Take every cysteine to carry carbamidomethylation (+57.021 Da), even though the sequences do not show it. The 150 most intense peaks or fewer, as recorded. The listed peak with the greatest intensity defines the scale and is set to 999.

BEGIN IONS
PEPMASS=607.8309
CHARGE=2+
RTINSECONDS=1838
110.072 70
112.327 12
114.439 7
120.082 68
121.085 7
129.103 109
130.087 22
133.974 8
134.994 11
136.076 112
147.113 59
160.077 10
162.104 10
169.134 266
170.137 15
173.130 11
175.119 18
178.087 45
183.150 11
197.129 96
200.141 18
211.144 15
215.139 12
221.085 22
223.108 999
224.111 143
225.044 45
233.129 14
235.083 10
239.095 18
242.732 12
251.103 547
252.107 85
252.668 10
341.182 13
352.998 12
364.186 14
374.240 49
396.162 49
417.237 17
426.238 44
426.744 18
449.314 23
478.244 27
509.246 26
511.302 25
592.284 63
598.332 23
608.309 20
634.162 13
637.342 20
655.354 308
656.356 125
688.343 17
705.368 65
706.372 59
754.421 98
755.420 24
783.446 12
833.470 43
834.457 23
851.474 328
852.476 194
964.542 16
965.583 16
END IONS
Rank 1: SYLPVGSHNLK
Certainty: 99%
Alternative assignments: none in contention
Modifications: none
Chemical formula: C55H87N15O16
Calculated monoisotopic mass: 1213.6455 Da
Precursor mass error: +1.4 ppm
Cleavages seen: 8 of 10
Protein match: DNA polymerase epsilon catalytic subunit A (POLE, Q07864)
Residues: 415-425
Taxon: Homo sapiens
Observed mass: 1213.647 Da
Stretches of unproven order: S1-Y2, N9-L10
Labelled peaks:
147.113,y1
374.240,y3
511.302,y4
598.332,y5
655.354,y6
754.421,y7
851.474,y8
426.238,y8^2
251.103,b2
364.186,b3
129.103,y1-18
130.087,y1-17
637.342,y6-18
833.470,y8-18
834.457,y8-17
417.237,y8-18^2
223.108,a2
169.134,internal PV-28
183.150,internal LP-28
197.129,internal PV
211.144,internal LP
252.107,internal HN
341.182,internal PVGS
396.162,internal GSHN
478.244,internal PVGSH
592.284,internal PVGSHN
110.072,immonium H
136.076,immonium Y
170.137,internal PV-28 isotope
224.111,a2 isotope
426.744,y8^2 isotope
656.356,y6 isotope
755.420,y7 isotope
852.476,y8 isotope

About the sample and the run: Derived from Homo sapiens. The fragmentation method was HCD.